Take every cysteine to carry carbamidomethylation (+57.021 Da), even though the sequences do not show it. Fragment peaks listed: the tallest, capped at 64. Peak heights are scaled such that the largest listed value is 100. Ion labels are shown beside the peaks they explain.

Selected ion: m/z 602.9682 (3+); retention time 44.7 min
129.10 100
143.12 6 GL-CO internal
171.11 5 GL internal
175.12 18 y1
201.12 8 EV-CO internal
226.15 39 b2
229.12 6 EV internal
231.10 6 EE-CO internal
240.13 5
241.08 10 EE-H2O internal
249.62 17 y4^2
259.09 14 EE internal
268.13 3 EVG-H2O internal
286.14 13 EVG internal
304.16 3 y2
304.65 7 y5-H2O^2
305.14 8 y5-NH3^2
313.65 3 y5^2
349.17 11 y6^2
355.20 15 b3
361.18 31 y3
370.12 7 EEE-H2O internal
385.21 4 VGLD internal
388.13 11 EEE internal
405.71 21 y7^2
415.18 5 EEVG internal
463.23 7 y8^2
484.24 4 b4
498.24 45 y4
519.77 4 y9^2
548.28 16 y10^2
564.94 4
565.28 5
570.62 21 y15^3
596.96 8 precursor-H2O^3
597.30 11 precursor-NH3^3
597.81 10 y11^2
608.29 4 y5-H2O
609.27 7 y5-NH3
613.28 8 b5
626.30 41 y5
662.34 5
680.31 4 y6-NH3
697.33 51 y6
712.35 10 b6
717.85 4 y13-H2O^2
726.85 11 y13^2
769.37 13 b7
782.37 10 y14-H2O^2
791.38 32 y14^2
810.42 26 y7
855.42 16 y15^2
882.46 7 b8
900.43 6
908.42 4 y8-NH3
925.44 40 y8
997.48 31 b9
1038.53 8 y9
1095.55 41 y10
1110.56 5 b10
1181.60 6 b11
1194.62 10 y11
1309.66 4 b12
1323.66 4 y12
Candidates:
  PKEEEVGLDLAQHGER | very strong, 99%
Mods: none | Molecular formula: C76H123N23O28 | Backbone bonds with an ion: 15 of 15 | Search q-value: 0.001 | Protein match: Ammonium transporter (amt1, A0A060HFT5) | Termini: one end was not made by the enzyme | Order not shown by the fragments: none

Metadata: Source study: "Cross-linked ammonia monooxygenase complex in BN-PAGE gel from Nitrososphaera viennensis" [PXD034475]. Organism(s): Nitrososphaera viennensis EN76. The sample: strain: EN76; material: membrane protein complex (ammonia monooxygenase band); treatment: DSSO cross-linking; medium: freshwater medium with ammonium chloride and pyruvate, continuous culture; extract: DDM membrane extract, BN-PAGE band 7. Proteins were proteolysed with trypsin. MS instrument: Q Exactive HF | fragmentation: HCD.